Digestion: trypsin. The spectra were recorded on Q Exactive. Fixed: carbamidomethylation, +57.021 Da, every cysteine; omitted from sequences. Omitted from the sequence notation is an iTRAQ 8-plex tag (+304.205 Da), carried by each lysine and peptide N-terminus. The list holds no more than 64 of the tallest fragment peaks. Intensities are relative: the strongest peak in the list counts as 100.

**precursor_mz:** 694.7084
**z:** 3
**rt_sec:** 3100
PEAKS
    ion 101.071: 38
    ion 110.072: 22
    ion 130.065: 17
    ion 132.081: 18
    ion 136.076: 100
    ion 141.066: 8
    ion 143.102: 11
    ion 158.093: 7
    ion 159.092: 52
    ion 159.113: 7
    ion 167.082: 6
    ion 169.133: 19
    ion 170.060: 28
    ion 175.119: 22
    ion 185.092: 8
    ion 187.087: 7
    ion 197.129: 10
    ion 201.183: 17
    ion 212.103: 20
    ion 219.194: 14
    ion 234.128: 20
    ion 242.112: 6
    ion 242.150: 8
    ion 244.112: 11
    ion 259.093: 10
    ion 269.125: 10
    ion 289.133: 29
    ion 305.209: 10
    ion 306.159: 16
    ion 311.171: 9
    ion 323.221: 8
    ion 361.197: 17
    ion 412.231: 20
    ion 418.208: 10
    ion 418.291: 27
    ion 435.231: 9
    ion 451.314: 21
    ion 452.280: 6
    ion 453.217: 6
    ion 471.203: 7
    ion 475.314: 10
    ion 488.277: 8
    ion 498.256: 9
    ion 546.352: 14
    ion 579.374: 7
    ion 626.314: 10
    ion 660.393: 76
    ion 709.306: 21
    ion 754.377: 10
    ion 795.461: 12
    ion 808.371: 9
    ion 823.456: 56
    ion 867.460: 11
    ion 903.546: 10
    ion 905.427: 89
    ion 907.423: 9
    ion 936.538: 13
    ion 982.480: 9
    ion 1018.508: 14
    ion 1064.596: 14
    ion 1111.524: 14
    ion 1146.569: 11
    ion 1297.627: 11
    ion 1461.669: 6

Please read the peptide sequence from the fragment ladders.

The uncharged mass of the precursor at m/z 694.7084 (3+) is 2081.103 Da.

The y series goes from the C-terminus, and its starting value is water plus a proton (19.018):
y1 175.119: +156.101 = R
y3 435.231: +260.112 = tentatively L/I + M(+15.99), or P + Y, order unknown
y5 709.306: +274.075 = tentatively C(+57.02) + N, order unknown
y6 808.371: +99.065 = V
y7 905.427: +97.056 = P
y8 1018.508: +113.081 = L/I
y9 1146.569: +128.061 = Q
Delta (MH+ - last y): 935.54 = an unresolved gap

b ladder as read from the N-terminus, with a proton (1.007) as the base:
b1 418.291: +417.284 = L/I with the terminal +304.21
b2 475.314: +57.023 = G
b3 546.352: +71.038 = A
b4 660.393: +114.041 = N
b5 823.456: +163.063 = Y
b6 936.538: +113.082 = L/I
b7 1064.596: +128.058 = Q

Combined: LGANYLQLPV[274.075 Da][260.112 Da]R. These steps give only the mass of each gap. L is written for L/I.

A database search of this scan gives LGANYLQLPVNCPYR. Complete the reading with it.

- NC[+57.0215]: calculated 274.074, observed 274.075
- PY: calculated 260.116, observed 260.112
Peptide mass: 2081.103 Da (calculated).

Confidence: 99%
Peaks accounted for:
101.071	imm(Q)
136.076	imm(Y)
158.093	y1-NH3
169.133	int PV-CO
175.119	y1
197.129	int PV
242.150	int LQ
305.209	whole tag
311.171	int PVN
418.208	y3-NH3
418.291	b1
435.231	y3
453.217	y7++
475.314	b2
546.352	b3
660.393	b4
709.306	y5
795.461	a5
808.371	y6
823.456	b5
905.427	y7
936.538	b6
1018.508	y8
1064.596	b7
1146.569	y9